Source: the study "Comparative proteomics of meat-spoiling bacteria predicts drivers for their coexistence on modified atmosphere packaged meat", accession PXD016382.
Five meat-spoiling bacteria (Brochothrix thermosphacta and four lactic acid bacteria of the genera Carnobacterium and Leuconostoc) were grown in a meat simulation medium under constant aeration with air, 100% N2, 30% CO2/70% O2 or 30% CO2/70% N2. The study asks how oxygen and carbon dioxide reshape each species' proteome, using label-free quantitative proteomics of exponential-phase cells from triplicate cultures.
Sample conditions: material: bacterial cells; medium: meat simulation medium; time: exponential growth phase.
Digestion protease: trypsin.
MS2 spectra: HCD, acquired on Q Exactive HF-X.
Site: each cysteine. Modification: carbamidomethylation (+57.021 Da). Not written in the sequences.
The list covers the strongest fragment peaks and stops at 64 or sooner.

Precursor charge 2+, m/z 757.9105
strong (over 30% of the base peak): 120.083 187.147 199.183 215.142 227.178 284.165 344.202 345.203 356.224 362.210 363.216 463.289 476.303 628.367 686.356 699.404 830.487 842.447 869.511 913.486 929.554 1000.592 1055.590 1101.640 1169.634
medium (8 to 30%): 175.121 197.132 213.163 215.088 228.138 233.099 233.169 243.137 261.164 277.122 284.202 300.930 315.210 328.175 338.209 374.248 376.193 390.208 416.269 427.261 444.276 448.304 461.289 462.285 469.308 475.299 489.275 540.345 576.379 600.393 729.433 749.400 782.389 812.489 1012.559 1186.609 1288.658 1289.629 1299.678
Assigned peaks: 175.121: y1+; 215.088: b2-H2O+; 233.099: b2+; 328.175: b3-H2O+; 628.367: y5+; 699.404: y6+; 749.400: precursor-NH3++; 812.489: y7+; 869.511: y8+; 1055.590: y9+; 1169.634: y10+
Candidates:
  MTINWGIAPIGWR 0.99
Elemental formula: C71H107N19O16S; Calculated monoisotopic mass: 1513.7864 Da; Precursor error: +13.2 ppm; Explained intensity: 18%; Cleavages seen: 8 of 12; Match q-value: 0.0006; Protein's organism: Brochothrix thermosphacta; Neutral mass: 1513.806 Da; Order taken from the database: M1-T2, P9-W12
Probable co-eluting peptide: ISTITAVTEAILQR (2+), giving 416.269: y3+; 600.393: y5+; 729.433: y6+; 830.487: y7+; 929.554: y8+; 1000.592: y9+; 1101.640: y10+